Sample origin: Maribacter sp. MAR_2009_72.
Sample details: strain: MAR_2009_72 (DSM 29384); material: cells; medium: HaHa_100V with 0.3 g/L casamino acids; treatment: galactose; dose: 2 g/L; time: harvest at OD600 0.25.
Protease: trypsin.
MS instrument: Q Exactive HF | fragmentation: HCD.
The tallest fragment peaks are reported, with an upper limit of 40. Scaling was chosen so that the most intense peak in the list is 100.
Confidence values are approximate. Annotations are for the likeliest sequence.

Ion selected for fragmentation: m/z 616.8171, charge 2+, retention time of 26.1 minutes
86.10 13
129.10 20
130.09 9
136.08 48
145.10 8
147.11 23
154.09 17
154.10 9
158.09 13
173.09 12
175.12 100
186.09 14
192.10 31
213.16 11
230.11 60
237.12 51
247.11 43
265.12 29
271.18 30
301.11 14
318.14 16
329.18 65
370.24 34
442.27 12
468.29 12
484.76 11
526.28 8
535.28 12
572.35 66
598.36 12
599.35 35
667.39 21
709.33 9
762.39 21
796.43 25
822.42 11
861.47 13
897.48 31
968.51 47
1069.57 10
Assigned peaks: y1 +K = 147.11 | y4 +HAI = 468.29 | y6 +AQ = 667.39 | y7 +E = 796.43 | y8 +T = 897.48 | y9 +A = 968.51 | y9++ = 484.76 | y10 +T = 1069.57 | y10++ = 535.28 | b2 +YT = 265.12 | y1-H2O = 129.10 | y1-NH3 = 130.09 | y10-H2O++ = 526.28 | b2-H2O = 247.11 | b3-H2O = 318.14 | a2 = 237.12 | Imm-L/I = 86.10 | Imm-Y = 136.08
Assignment: YTATEAQHAIK
Confidence: 0.99
Formula: C54H85N15O18
Monoisotopic mass: 1231.6197 Da
Precursor mass error: -0.0 ppm
Explained intensity: 42%
Bonds covered: 7 of 10
Peptide ends: one end was not made by the enzyme
Order taken from the database: A6-Q7, H8-I10